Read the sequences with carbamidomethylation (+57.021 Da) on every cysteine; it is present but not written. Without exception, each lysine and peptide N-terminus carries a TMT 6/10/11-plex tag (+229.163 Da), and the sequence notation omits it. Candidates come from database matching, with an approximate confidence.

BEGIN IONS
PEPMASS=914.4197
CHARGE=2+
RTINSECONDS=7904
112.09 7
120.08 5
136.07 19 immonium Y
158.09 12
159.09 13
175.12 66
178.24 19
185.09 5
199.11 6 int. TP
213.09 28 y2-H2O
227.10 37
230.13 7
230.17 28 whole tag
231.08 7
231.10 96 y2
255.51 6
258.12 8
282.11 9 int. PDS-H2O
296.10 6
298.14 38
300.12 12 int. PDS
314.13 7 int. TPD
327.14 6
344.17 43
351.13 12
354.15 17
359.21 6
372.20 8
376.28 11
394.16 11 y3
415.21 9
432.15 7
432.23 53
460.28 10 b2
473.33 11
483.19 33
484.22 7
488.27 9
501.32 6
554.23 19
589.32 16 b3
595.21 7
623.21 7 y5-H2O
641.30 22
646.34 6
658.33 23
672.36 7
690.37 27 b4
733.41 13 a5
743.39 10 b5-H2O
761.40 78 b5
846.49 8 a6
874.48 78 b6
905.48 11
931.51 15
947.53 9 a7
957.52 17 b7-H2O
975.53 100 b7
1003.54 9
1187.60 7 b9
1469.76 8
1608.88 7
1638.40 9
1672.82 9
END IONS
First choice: MVETALTPDSCYPD [near certain]
Error: -1.1 ppm | Backbone bonds with an ion: 9 of 13 | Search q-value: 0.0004 | Taxon: Felis catus | Order not shown by the fragments: M1-V2, P8-D9, S10-C11, P13-D14

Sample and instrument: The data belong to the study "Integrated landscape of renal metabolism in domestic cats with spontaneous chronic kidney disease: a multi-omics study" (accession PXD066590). Sample species: Felis catus. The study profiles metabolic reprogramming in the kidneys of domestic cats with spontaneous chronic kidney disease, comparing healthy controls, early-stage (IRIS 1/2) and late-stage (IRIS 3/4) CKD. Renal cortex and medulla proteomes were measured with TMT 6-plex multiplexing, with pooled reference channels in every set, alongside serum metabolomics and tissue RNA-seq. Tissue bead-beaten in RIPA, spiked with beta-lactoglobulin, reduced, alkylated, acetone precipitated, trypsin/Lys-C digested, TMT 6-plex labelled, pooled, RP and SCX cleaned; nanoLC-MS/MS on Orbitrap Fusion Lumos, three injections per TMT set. The sample: material: kidney cortex. Cleavage enzyme: trypsin. The instrument in this experiment was Orbitrap Fusion Lumos.